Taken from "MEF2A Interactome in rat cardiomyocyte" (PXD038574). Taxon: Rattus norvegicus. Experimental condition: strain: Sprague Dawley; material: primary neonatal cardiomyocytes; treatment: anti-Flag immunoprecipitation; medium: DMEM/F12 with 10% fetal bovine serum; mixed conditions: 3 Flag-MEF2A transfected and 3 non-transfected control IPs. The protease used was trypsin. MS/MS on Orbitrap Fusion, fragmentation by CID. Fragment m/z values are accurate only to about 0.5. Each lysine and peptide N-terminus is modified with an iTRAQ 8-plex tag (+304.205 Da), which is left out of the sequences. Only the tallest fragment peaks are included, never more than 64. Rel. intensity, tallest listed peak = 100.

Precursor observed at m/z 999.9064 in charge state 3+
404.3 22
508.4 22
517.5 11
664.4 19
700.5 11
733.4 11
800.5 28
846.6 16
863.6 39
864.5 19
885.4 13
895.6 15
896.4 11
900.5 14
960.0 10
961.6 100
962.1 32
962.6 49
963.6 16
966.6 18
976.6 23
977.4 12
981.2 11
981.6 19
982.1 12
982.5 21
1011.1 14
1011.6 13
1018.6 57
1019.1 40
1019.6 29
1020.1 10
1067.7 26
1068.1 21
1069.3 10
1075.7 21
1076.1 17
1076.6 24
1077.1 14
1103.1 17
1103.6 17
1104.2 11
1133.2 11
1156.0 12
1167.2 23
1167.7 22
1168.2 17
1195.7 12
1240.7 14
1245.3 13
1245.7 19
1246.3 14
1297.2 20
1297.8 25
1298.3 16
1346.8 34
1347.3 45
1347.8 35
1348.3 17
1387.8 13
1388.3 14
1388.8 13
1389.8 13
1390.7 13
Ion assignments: 508.4 (y_2) | 664.4 (y_4) | 863.6 (y_6) | 976.6 (y_7) | 1075.7 (y_8) | 1019.1 (y_14^2+) | 1076.6 (y_15^2+) | 1133.2 (y_16^2+) | 1297.8 (y_19^2+) | 404.3 (b_1) | 517.5 (b_2) | 733.4 (b_4) | 846.6 (b_5) | 961.6 (b_6) | 1018.6 (b_7) | 962.1 (b_12^2+) | 1011.6 (b_13^2+) | 1103.6 (b_15^2+) | 1167.7 (b_16^2+) | 1245.7 (b_18^2+) | 895.6 (b_11-H2O^2+) | 864.5 (y_6 isotope) | 977.4 (y_7 isotope)
Leading candidate: VISELN[+0.9840]GKN[+0.9840]IEDVIAQGVGK (prob. 90%) / VISELNGKN[+0.9840]IEDVIAQGVGK via the M+1 peak (prob. 5%)
The 1 Da shift has two readings: isotope or deamidation.
Modified residues: deamidation on N6 and deamidation on N9
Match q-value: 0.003
Precursor neutral mass: 2996.697 Da
Residues whose order the peaks leave open: S3-E4, K8-D12, G17-V18, G19-K20